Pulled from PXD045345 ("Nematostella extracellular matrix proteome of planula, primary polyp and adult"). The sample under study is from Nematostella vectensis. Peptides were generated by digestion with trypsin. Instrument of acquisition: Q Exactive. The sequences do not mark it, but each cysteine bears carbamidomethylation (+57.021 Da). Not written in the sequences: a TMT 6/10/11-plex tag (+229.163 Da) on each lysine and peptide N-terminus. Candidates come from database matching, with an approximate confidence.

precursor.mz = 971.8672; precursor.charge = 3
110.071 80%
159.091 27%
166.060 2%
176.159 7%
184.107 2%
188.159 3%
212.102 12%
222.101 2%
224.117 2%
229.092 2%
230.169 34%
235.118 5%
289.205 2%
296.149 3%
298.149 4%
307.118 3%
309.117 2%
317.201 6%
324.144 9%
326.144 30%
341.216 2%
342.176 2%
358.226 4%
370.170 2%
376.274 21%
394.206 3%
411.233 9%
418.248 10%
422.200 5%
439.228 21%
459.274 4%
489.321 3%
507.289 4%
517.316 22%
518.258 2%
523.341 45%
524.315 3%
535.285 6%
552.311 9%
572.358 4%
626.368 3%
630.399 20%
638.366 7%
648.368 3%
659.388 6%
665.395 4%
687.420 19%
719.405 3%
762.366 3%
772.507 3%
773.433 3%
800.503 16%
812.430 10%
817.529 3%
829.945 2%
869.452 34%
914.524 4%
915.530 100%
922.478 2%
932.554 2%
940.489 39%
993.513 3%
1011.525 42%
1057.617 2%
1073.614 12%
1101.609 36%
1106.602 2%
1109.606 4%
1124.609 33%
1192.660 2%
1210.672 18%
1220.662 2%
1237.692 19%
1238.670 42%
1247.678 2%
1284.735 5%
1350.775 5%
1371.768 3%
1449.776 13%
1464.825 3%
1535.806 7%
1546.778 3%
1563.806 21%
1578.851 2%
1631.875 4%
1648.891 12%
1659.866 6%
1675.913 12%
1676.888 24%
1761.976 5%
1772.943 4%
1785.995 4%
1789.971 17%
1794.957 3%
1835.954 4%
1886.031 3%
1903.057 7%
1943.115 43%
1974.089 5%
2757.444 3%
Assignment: STVLGIDWHPNNLLLAAGSSDFK 99%
Elemental formula: C127[13C]8H211N31[15N]2O38
Monoisotopic mass: 2912.5802 Da
Cleavages seen: 21 of 22
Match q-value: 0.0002
Order not shown by the fragments: none
Annotation:
m/z 110.07: imm H
m/z 159.09: imm W
m/z 184.11: internal-PN-CO
m/z 212.10: internal-PN
m/z 229.09: internal-NN
m/z 230.17: tag ion
m/z 235.12: internal-HP
m/z 289.21: a1
m/z 296.15: internal-WH-CO
m/z 317.20: b1
m/z 324.14: internal-WH
m/z 326.14: internal-PNN
m/z 341.22: internal-NLL
m/z 342.18: internal-NNL
m/z 376.27: y1
m/z 418.25: b2
m/z 439.23: internal-PNNL
m/z 489.32: a3
m/z 517.32: b3
m/z 523.34: y2
m/z 552.31: internal-PNNLL
m/z 630.40: b4
m/z 638.37: y3
m/z 665.40: internal-PNNLLL
m/z 687.42: b5
m/z 772.51: a6
m/z 800.50: b6
m/z 812.43: y5
m/z 829.95: b13-H2O^2
m/z 869.45: y6
m/z 915.53: b7
m/z 922.48: y7-H2O
m/z 940.49: y7
m/z 993.51: y8-H2O
m/z 1011.53: y8
m/z 1073.61: a8
m/z 1101.61: b8
m/z 1106.60: y9-H2O
m/z 1124.61: y9
m/z 1210.67: a9
m/z 1220.66: b9-H2O
m/z 1237.69: y10
m/z 1238.67: b9
m/z 1350.78: y11
m/z 1464.83: y12
m/z 1535.81: a12
m/z 1546.78: b12-NH3
m/z 1563.81: b12
m/z 1578.85: y13
m/z 1648.89: a13
m/z 1659.87: b13-NH3
m/z 1675.91: y14
m/z 1676.89: b13
m/z 1761.98: a14
m/z 1772.94: b14-NH3
m/z 1789.97: b14
m/z 1794.96: y15-H2O
m/z 1886.03: b15-NH3
m/z 1903.06: b15
m/z 1974.09: b16